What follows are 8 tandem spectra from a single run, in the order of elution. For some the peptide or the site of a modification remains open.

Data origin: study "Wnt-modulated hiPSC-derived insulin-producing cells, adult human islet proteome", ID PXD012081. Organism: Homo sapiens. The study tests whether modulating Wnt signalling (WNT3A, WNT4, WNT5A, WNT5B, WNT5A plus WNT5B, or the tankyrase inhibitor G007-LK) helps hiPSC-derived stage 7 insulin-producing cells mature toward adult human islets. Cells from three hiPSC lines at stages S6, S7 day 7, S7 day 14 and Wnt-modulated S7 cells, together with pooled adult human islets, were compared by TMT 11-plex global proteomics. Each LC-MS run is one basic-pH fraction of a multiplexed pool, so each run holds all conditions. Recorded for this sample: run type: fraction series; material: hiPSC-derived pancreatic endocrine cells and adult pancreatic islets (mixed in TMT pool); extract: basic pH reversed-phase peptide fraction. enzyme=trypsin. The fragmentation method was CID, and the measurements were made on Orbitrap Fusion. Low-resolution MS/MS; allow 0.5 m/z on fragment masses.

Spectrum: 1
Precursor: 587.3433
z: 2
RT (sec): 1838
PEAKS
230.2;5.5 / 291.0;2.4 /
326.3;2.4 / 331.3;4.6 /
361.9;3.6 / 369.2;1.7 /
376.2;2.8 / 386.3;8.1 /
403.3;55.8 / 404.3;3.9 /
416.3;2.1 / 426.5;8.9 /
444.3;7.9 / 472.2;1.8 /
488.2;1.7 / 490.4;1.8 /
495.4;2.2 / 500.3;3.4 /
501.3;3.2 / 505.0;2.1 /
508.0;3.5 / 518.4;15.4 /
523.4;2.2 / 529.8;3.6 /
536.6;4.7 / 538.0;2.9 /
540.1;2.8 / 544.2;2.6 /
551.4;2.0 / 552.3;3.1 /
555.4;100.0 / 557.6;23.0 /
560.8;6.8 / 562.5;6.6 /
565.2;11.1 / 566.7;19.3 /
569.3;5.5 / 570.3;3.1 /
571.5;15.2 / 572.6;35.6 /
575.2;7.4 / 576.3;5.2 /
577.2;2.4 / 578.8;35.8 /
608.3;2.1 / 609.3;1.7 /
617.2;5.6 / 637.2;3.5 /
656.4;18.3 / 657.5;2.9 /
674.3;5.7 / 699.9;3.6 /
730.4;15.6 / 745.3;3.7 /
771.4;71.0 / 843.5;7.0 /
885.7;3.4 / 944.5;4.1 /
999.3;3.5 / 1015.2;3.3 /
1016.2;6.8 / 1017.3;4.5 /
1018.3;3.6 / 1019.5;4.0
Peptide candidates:
#1 [+229.1629]-TLLVN[+0.9840]NNR (0.99)
Modifications: a TMT 6/10/11-plex tag on the N-terminus and deamidation on N5
Mass error: +0.4 ppm
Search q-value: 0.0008
Interpreted peaks:
331.3: b1
386.3: y3-NH3
403.3: y3
404.3: y3 M+1
416.3: a2
444.3: b2
518.4: y4
557.6: b3
578.8: parent-H2O++
617.2: y5
656.4: b4
657.5: b4 M+1
730.4: y6
771.4: b5
843.5: y7
885.7: b6

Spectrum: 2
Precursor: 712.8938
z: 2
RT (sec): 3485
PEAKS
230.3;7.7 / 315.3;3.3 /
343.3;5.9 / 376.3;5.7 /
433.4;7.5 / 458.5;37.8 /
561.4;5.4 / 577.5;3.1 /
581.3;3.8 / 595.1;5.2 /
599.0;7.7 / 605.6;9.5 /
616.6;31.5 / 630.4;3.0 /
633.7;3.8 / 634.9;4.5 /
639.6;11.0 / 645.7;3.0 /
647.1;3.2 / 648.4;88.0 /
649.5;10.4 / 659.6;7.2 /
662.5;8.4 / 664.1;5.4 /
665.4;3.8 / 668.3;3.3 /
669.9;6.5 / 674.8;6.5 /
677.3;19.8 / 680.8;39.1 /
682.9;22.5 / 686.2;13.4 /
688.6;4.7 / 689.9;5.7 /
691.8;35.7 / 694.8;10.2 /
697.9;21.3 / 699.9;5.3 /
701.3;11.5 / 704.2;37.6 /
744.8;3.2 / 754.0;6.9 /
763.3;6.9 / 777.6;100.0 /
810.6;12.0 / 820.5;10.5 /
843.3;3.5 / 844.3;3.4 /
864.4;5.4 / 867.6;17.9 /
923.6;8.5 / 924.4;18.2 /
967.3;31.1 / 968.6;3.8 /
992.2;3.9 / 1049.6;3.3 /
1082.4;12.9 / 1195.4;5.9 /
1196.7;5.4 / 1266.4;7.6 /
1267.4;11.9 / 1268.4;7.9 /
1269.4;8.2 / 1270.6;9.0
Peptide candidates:
#1 [+229.1629]-LDFGN[+0.9840]SQGK[+229.1629] (0.99)
Modifications: a TMT 6/10/11-plex tag on the N-terminus, deamidation on N5 and a TMT 6/10/11-plex tag on K9
Mass error: +1.2 ppm
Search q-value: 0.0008
Interpreted peaks:
315.3: a1
343.3: b1
376.3: y1
433.4: y2
458.5: b2
561.4: y3
577.5: a3
605.6: b3
630.4: y4-H2O
648.4: y4
649.5: y4 M+1
662.5: b4
704.2: parent-H2O++
763.3: y5
777.6: b5
820.5: y6
864.4: b6
967.3: y7
1049.6: b8
1082.4: y8

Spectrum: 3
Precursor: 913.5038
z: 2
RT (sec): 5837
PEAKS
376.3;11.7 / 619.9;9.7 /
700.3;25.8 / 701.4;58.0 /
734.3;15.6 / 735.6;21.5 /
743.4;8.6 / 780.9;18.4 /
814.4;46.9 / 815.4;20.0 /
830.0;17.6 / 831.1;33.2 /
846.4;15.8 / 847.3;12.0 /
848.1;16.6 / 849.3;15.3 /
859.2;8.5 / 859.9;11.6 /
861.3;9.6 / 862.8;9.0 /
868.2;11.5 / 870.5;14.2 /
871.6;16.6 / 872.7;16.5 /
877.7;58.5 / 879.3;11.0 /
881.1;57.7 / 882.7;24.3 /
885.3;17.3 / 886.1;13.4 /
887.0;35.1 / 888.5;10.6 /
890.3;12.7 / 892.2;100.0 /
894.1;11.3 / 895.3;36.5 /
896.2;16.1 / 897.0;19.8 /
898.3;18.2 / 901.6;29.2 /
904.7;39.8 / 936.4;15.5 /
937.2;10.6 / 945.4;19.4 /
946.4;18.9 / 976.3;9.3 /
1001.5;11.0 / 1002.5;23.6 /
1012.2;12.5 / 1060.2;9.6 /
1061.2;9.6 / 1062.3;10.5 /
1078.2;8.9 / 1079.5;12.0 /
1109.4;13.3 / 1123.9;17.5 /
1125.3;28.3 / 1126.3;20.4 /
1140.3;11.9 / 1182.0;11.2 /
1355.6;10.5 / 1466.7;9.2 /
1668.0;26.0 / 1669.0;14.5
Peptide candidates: none found

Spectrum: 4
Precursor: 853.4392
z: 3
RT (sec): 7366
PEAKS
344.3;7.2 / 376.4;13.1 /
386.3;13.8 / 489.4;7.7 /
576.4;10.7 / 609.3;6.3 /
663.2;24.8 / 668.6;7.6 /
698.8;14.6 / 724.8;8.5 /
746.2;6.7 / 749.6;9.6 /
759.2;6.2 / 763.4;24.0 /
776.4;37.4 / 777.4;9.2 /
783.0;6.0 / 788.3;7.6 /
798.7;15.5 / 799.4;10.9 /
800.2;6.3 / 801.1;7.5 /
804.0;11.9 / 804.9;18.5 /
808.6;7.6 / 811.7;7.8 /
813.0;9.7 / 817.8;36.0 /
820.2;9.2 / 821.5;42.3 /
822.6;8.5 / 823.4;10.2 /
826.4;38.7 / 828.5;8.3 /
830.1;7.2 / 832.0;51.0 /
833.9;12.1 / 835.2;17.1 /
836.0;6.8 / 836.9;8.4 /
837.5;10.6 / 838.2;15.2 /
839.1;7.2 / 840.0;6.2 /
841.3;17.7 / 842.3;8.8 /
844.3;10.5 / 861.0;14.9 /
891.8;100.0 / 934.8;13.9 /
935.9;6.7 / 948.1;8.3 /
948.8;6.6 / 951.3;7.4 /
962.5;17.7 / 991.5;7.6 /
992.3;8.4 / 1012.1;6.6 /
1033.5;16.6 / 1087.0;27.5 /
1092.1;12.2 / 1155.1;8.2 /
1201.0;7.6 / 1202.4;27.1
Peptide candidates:
#1 [+229.1629]-RPGC[+47.9847]FLC[+57.0215]REEAADLSSLK[+229.1629] (0.85)
Modifications: a TMT 6/10/11-plex tag on the N-terminus, trioxidation on C4, carbamidomethylation on C7 and a TMT 6/10/11-plex tag on K18
Mass error: -3.0 ppm
Interpreted peaks:
376.4: y1
386.3: b1
489.4: y2
576.4: y3
663.2: y4
698.8: b9++
763.4: b10++
776.4: y5
777.4: y5 M+1
798.7: b11++
804.9: y12++
838.2: b5
839.1: b5 M+1
861.0: y13++
891.8: b13++
934.8: y14++
951.3: b6
962.5: y7
992.3: b15++
1033.5: y8
1087.0: y17++
1092.1: b17++

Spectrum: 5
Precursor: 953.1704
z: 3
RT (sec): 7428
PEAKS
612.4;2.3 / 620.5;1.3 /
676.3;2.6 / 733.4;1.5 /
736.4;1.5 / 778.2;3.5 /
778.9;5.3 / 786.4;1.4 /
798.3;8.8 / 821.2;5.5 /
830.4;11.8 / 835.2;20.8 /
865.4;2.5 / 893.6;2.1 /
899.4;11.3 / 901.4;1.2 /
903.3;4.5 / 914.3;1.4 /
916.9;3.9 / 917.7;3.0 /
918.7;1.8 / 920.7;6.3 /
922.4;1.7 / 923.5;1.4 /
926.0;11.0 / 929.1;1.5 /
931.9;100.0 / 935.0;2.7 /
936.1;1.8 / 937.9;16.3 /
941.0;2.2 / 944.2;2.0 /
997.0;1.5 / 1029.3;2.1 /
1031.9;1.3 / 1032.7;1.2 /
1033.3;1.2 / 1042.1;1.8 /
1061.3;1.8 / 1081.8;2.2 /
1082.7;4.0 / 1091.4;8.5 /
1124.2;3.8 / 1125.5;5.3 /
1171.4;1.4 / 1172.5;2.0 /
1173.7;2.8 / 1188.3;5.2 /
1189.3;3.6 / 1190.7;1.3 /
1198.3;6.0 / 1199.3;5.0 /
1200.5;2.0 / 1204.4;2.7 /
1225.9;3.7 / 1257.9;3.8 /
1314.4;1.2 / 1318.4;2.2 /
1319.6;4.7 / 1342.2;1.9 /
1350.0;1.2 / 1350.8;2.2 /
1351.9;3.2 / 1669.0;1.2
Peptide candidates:
#1 [+229.1629]-LYTEEAFDK[+229.1629]LPQSTVPEM[+15.9949]QR selected as M+1 (0.65)
#2 [+229.1629]-LYTEEAFDK[+229.1629]LPQ[+0.9840]STVPEM[+15.9949]QR (0.15)
#3 [+229.1629]-LYTEEAFDK[+229.1629]LPQSTVP[+15.9949]EMQR selected as M+1 (0.15)
Interpreted peaks (best match):
676.3: y5
830.4: y12++
835.2: b10++
865.4: b5
1091.4: y9
1125.5: y17++
1188.3: y10
1189.3: y10 M+1
1198.3: b8
1199.3: b8 M+1

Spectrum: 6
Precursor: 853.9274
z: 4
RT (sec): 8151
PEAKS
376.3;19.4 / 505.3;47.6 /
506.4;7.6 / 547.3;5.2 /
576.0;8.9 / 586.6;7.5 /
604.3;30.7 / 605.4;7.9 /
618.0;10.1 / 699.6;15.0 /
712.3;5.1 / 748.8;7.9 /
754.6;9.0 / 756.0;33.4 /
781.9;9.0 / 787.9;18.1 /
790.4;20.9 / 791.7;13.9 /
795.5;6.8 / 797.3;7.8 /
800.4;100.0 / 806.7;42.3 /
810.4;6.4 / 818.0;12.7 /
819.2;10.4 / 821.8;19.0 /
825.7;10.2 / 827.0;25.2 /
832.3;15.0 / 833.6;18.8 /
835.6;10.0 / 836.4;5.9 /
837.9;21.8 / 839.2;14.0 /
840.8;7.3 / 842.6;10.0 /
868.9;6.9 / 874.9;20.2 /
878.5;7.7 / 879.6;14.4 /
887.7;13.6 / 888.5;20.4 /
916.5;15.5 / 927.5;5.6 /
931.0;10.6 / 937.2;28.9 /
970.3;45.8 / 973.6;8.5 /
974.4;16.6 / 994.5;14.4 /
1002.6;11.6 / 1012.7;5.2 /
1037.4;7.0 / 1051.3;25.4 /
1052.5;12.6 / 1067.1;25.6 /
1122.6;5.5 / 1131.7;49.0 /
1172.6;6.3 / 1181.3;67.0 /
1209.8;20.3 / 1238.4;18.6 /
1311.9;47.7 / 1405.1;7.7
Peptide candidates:
#1 [+229.1629]-K[+229.1629]VC[+57.0215]QEMYLTYGDGEEVGGM[+15.9949]WVEK[+229.1629] selected as M+1 (0.95)
Modifications: a TMT 6/10/11-plex tag on the N-terminus, a TMT 6/10/11-plex tag on K1, carbamidomethylation on C3, oxidation on M19 and a TMT 6/10/11-plex tag on K23
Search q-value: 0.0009
Interpreted peaks:
376.3: y1
505.3: y2
506.4: y2 M+1
576.0: y8++
604.3: y3
605.4: y3 M+1
618.0: b6++
699.6: b7++
756.0: b8++
781.9: y12-H2O++
790.4: y4
806.7: b9++
810.4: y13-H2O++
916.5: b11++
937.2: y5
974.4: b4
994.5: y6
1002.6: b13++
1051.3: y7
1067.1: b14++
1122.6: b15-H2O++
1131.7: b15++
1181.3: b16++
1209.8: b17++
1238.4: b18++
1311.9: b19++

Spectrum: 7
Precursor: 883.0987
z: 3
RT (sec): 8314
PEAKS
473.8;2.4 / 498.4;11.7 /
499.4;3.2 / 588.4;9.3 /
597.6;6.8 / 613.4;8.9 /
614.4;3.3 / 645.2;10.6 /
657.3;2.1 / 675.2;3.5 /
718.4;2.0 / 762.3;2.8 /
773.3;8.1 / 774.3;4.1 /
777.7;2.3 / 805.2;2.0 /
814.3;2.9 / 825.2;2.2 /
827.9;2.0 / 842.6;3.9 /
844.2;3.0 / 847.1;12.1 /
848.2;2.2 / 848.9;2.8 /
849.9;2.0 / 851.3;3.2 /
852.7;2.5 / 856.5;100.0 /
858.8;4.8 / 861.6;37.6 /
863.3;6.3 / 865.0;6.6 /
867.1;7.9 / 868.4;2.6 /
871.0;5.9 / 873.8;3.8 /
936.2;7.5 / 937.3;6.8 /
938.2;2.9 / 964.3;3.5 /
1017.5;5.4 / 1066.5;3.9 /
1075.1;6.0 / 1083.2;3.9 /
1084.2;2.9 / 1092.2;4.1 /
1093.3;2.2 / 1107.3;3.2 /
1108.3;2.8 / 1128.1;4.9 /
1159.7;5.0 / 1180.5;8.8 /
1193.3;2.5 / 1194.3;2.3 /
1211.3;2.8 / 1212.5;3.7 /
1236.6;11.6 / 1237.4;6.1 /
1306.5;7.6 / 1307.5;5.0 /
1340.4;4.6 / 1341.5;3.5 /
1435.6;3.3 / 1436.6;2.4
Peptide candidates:
#1 [+229.1629]-TC[+57.0215]IASTTQTIEQM[+15.9949]YC[+57.0215]DPLLR selected as M+1 (0.99)
Modifications: a TMT 6/10/11-plex tag on the N-terminus, carbamidomethylation on C2, oxidation on M13 and carbamidomethylation on C15
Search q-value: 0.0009
Interpreted peaks:
498.4: y4
499.4: y4 M+1
613.4: y5
614.4: y5 M+1
645.2: b10-H2O++ or b10-NH3++
657.3: b4-H2O
675.2: b4
762.3: b5
773.3: y6
774.3: y6 M+1
777.7: y12++
847.1: b13-H2O++
863.3: b6
964.3: b7
1017.5: b15++
1083.2: y8
1084.2: y8 M+1
1180.5: b18++
1211.3: y9
1236.6: b19++
1306.5: b10
1307.5: b10 M+1
1340.4: y10
1341.5: y10 M+1
1435.6: b11
1436.6: b11 M+1

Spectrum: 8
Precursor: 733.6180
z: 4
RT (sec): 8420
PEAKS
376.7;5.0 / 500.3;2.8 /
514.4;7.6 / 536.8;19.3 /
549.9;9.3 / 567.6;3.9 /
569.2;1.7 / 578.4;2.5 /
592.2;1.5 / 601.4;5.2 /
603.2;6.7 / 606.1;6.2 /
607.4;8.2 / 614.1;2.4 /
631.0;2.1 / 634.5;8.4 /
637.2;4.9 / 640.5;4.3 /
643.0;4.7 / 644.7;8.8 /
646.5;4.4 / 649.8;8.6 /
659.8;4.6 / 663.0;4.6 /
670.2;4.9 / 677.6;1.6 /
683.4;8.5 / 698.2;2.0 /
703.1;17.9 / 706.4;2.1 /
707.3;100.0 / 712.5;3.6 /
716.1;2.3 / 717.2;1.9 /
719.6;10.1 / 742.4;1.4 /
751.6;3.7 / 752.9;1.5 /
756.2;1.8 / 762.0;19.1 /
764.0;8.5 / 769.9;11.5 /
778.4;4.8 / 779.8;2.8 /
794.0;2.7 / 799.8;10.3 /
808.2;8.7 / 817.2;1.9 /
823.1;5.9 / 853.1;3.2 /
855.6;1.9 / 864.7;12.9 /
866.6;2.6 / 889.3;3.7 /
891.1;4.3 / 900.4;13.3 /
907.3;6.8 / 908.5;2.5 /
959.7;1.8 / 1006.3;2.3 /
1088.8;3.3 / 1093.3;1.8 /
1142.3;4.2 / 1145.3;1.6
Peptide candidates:
#1 [+229.1629]-C[+57.0215]EAFGW[+15.9949]HAIIVDGHSVEELC[+57.0215]K[+229.1629] (0.60)
#2 [+229.1629]-C[+57.0215]EAFGWH[+15.9949]AIIVDGHSVEELC[+57.0215]K[+229.1629] (0.05)
The fragments leave the site open.
Interpreted peaks (best match):
376.7: y1
536.8: y2
567.6: b7++
603.2: b8++
644.7: y9++
649.8: y3
707.3: b10-H2O++
808.2: y12++
864.7: y13++
900.4: y14++